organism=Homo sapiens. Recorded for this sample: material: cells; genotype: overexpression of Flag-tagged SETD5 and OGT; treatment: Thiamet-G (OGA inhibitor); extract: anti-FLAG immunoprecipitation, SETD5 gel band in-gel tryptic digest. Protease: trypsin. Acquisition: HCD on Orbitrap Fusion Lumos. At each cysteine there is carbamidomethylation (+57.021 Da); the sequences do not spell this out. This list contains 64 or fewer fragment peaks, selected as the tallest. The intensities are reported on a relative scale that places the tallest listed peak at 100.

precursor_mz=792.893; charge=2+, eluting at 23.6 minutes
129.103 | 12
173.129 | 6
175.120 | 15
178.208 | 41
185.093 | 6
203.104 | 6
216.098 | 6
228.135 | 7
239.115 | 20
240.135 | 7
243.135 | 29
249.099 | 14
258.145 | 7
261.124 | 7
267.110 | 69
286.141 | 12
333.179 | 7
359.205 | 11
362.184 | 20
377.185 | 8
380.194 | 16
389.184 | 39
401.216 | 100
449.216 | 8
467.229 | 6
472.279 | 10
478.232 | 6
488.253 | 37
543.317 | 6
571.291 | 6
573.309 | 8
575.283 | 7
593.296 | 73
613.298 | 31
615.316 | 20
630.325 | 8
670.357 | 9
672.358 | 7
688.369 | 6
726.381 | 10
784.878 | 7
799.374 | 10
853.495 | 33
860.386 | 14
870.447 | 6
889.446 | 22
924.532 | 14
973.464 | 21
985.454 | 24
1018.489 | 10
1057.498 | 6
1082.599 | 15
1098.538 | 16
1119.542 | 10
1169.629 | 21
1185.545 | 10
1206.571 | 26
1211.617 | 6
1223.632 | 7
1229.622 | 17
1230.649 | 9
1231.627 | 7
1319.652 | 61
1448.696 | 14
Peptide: ASSQLLWADAHTER - 90%
Mods: none; Elemental formula: C68H105N21O23; Calculated monoisotopic mass: 1583.7692 Da; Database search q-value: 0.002; From protein: Low-density lipoprotein receptor-related protein 4 (LRP4, O75096); Taxon: Homo sapiens
Peak assignments: 175.120 is y1 | 799.374 is y7 | 985.454 is y8 | 1098.538 is y9 | 1211.617 is y10
Probable second peptide in the scan: HELSTEYIPDPER, 2+, precursor 793.38. Ions: 267.110 is b2 | 380.194 is b3 | 401.216 is y3 | 467.229 is b4 | 613.298 is y5 | 726.381 is y6 | 860.386 is b7 | 889.446 is y7 | 973.464 is b8 | 1018.489 is y8 | 1119.542 is y9 | 1185.545 is b10 | 1206.571 is y10 | 1319.652 is y11 | 1448.696 is y12